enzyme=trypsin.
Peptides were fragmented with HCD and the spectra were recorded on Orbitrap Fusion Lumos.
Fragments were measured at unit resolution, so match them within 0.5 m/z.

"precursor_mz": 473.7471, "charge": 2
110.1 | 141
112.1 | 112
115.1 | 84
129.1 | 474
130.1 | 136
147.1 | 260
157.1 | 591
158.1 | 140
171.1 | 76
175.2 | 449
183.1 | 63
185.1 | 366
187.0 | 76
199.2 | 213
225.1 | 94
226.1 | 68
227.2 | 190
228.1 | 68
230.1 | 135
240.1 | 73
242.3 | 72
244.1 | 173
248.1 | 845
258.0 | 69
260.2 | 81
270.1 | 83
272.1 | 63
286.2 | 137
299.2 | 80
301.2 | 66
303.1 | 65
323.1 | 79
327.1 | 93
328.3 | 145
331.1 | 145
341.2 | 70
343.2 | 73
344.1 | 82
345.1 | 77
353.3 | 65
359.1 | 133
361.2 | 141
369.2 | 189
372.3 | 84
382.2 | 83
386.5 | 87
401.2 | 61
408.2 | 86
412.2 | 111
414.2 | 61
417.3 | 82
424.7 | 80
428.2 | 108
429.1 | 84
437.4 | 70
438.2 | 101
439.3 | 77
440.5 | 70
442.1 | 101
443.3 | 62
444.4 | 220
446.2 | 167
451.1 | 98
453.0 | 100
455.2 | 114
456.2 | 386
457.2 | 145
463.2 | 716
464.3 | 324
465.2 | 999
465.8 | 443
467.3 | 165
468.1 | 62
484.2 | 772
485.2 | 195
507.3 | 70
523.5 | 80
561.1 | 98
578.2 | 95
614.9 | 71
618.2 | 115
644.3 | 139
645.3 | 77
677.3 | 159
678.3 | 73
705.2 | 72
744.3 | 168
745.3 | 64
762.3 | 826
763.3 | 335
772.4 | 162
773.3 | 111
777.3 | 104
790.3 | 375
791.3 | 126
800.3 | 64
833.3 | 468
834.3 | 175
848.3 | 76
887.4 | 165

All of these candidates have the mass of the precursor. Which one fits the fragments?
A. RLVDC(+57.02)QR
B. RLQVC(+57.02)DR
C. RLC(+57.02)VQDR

A, which is RLVDC(+57.02)QR.

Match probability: 99%
Annotated peaks: a1+ at 129.1, y1-H2O+ at 157.1, y1+ at 175.2, b2+ at 270.1, y2+ at 303.1, a3+ at 341.2, b3+ at 369.2, y3+ at 463.2, b4+ at 484.2, b4+ isotope at 485.2, y4-NH3+ at 561.1, y4+ at 578.2, b5+ at 644.3, b5+ isotope at 645.3, y5+ at 677.3, y5+ isotope at 678.3, b6+ at 772.4, y6+ at 790.3, y6+ isotope at 791.3